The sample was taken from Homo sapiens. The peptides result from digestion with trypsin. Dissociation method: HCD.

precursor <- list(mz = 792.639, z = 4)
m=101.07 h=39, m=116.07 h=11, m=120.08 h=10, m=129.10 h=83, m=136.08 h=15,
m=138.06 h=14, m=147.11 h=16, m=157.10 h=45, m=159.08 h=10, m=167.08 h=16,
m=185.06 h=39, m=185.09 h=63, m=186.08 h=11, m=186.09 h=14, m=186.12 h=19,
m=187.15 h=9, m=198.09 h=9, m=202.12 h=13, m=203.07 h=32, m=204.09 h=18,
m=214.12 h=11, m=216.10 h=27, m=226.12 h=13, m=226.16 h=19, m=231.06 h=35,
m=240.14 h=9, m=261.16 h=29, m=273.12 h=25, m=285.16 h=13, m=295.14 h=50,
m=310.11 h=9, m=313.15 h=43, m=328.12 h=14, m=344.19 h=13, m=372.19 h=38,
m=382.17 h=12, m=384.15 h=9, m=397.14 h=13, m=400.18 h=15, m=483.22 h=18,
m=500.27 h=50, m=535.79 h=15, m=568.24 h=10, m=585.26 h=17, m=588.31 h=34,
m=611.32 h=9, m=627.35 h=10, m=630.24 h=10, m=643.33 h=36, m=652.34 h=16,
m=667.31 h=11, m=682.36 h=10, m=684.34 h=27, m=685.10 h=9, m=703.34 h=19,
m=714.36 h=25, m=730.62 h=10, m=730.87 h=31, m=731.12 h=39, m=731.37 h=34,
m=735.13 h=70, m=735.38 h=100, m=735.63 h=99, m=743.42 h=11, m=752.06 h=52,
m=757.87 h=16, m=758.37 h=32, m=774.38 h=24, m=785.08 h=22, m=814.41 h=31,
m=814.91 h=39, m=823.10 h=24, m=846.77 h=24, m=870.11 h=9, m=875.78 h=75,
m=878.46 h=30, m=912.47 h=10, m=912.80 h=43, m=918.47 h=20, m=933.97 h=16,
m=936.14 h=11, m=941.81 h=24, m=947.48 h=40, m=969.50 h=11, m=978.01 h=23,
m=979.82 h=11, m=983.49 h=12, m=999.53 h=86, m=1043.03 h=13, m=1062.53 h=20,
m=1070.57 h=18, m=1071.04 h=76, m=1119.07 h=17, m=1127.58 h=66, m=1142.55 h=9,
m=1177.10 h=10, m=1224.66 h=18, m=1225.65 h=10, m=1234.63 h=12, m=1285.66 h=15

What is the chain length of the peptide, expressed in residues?
The peptide is 30 residues long.

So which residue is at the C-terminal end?
K (lysine).

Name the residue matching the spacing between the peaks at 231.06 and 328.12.
The spacing of 97.06 matches proline (P), whose residue mass is 97.05.

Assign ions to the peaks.
Q immonium: 101.07
y1-H2O: 129.10
y1: 147.11
PS-CO internal: 157.10
SA internal: 159.08
PS-H2O internal: 167.08
PS internal: 185.09
AN internal: 186.09
NV-CO internal: 186.12
SQ-H2O internal: 198.09
a2: 203.07
NV internal: 214.12
SQ internal: 216.10
PK internal: 226.16
b2: 231.06
y2: 261.16
SAN internal: 273.12
ANV internal: 285.16
PSQ-H2O internal: 295.14
b3-H2O: 310.11
PSQ internal: 313.15
b3: 328.12
y3-NH3: 372.19
b4-H2O: 397.14
PSQS internal: 400.18
y9^2+: 500.27
y10^2+: 535.79
PSQSAN internal: 585.26
y5: 588.31
PKADAQ internal: 611.32
b6: 630.24
y12^2+: 643.33
y18^3+: 652.34
y6: 703.34
y20^3+: 714.36
y28^4+: 735.13
y28^4+ M+1: 735.38
y28^4+ M+2: 735.63
y21^3+: 752.06
y14^2+: 757.87
y7: 774.38
y22^3+: 785.08
y15^2+: 814.41
y15^2+ M+1: 814.91
y23^3+: 823.10
y24^3+: 846.77
y25^3+: 875.78
y16^2+: 878.46
y26^3+: 918.47
y17-NH3^2+: 933.97
y27^3+: 947.48
y18-NH3^2+: 969.50
y18^2+: 978.01
y28^3+: 979.82
y9: 999.53
y20-NH3^2+: 1062.53
y10: 1070.57
y20^2+: 1071.04
y21-NH3^2+: 1119.07
y21^2+: 1127.58
y12: 1285.66

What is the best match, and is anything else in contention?
DDPSQSANVLGEAQKLNDSQAPKADAQQNK - 99%